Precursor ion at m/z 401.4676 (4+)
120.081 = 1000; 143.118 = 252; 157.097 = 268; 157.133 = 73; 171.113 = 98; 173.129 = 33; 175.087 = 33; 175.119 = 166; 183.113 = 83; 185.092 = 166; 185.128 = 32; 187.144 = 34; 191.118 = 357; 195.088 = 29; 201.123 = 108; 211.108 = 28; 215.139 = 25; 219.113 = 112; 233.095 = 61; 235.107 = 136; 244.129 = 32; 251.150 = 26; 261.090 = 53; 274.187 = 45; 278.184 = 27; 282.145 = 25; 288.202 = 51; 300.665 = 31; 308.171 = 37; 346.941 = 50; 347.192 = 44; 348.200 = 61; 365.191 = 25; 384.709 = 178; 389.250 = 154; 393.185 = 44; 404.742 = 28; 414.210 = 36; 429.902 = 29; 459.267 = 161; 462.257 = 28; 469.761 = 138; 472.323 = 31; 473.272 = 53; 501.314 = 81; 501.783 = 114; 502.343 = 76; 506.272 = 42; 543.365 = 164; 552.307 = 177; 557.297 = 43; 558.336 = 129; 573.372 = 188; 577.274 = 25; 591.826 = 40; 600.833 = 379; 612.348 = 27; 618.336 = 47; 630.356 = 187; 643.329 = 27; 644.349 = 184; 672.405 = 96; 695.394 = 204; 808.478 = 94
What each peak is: 175.119 (y1 +R); 288.202 (y2 +L); 459.267 (y4 +GN); 558.336 (y5 +V); 695.394 (y6 +H); 348.200 (y6^2); 808.478 (y7 +I); 404.742 (y7^2); 473.272 (y8^2 +H); 501.783 (y9^2 +G); 552.307 (y10^2 +T); 600.833 (y11^2 +P); 644.349 (y12^2 +S); 429.902 (y12^3); 462.257 (y13^3 +P); 346.941 (y13^4); 219.113 (b2 +FA); 591.826 (y11-H2O^2); 191.118 (a2); 157.097 (int VG); 185.092 (int PS); 195.088 (int GH); 251.150 (int HI); 282.145 (int PSP); 308.171 (int GHI); 393.185 (int PTGH); 506.272 (int PTGHI); 577.274 (int PSPTGH); 643.329 (int PTGHIH); 120.081 (Imm-F); 347.192 (y13^4+i)
Assignment: FAPSPTGHIHVGNLR 99%
Chemical formula: C72H111N23O19; Precursor error: -0.8 ppm; Intensity explained: 61%; Backbone bonds with an ion: 12 of 14; Protein: Glutamate--tRNA ligase 1 (gltX1, A1B0F1); Residues: 6-20; Species: Paracoccus denitrificans; Precursor neutral mass: 1601.841 Da; Order not shown by the fragments: F1-A2, G12-N13

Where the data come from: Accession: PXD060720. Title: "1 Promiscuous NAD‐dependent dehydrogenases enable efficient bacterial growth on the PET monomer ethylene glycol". The sample comes from Paracoccus denitrificans SD1. Conditions of this sample: material: cells. Digested with trypsin. Measured on Orbitrap Exploris 480 (HCD).